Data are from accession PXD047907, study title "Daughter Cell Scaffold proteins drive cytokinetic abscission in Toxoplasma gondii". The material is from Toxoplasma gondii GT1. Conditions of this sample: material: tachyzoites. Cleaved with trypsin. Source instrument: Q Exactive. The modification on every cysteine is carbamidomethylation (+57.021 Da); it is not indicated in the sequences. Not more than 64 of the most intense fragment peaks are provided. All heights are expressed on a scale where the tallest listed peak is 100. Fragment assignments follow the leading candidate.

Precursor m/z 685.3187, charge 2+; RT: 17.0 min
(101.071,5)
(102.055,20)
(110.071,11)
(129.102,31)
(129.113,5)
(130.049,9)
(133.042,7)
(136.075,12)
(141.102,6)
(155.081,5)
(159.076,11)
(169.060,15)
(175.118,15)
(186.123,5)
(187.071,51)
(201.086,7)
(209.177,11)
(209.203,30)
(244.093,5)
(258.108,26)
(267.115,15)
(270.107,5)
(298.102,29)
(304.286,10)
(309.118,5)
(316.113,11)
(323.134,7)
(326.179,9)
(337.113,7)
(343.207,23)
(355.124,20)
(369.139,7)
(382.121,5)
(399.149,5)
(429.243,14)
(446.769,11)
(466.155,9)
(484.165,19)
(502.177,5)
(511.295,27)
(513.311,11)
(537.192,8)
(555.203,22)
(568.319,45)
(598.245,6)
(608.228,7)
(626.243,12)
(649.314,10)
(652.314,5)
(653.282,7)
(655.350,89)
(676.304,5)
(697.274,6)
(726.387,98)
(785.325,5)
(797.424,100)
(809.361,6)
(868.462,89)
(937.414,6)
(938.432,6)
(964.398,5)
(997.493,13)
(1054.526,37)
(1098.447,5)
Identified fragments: a1 (102.055), Imm-R (129.113), int GP (155.081), a2 (159.076), b2-H2O (169.060), y1 (175.118), b2 (187.071), int EA (201.086), int GEG (244.093), int GEA (258.108), b3-H2O (298.102), b3 (316.113), y3-NH3 (326.179), y3 (343.207), b4-H2O (355.124), b5-H2O (484.165), b5 (502.177), y5 (511.295), b6-H2O (555.203), y6 (568.319), b7-H2O (626.243), y7 (655.350), b8-H2O (697.274), y8 (726.387), y9 (797.424), y10 (868.462), y11 (997.493), y12 (1054.526)
Candidate: EGEGEAAASGPAPAR
Certainty: 99%
Mods: none
Theoretical neutral mass: 1368.6270 Da
Neutral mass: 1368.623 Da